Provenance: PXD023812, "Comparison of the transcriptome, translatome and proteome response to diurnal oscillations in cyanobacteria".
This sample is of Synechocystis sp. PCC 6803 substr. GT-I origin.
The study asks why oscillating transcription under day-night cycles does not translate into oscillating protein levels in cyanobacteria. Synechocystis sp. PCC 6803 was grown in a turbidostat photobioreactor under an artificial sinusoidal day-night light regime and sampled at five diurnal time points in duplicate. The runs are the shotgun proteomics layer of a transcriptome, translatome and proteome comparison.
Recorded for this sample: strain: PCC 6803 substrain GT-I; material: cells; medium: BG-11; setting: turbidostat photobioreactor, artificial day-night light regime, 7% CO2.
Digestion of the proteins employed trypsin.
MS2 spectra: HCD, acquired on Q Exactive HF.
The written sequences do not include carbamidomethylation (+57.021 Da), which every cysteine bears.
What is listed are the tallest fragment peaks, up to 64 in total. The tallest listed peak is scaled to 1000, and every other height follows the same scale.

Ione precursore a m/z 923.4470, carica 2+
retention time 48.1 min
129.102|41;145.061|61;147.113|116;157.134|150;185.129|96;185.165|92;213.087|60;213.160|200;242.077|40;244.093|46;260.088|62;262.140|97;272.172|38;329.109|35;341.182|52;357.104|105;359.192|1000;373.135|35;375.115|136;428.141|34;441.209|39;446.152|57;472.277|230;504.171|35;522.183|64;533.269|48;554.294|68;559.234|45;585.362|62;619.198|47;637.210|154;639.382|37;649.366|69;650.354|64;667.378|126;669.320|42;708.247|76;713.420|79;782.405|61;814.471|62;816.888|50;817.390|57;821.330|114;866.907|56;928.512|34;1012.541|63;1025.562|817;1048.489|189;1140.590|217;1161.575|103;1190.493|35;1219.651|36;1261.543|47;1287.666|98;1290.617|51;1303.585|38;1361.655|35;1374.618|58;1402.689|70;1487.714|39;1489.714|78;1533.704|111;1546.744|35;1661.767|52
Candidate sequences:
#1 LAN[+0.9840]GSDFDPNTGALLPDK [99%]
Mods: deamidation on N3
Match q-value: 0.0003
From protein: DNA topoisomerase 1 (topA, P73810)
Protein's organism: Synechocystis sp.
Measured neutral mass: 1844.879 Da
Order taken from the database: none
Ion assignments: 359.19 = y3; 1025.56 = y10; 472.28 = y4; 1140.59 = y11; 157.13 = a2; 375.12 = int(N[+0.9840]GSD); 147.11 = y1; 821.33 = b8; 1287.67 = y12; 262.14 = y2; 185.13 = b2; 713.42 = y7; 1489.71 = y14; 1402.69 = y13; 554.29 = int(PNTGAL); 814.47 = y8; 260.09 = int(N[+0.9840]GS); 585.36 = y5; 145.06 = int(GS); 213.09 = int(DP); 1374.62 = b14; 866.91 = y17++; 341.18 = y3-H2O; 1661.77 = y16; 1261.54 = b13; 244.09 = int(AN[+0.9840]G); 559.23 = b6; 129.10 = y1-H2O; 242.08 = int(N[+0.9840]GS-H2O); 441.21 = int(PNTGA); 1487.71 = b15; 1190.49 = b12; 1546.74 = y15; 928.51 = y9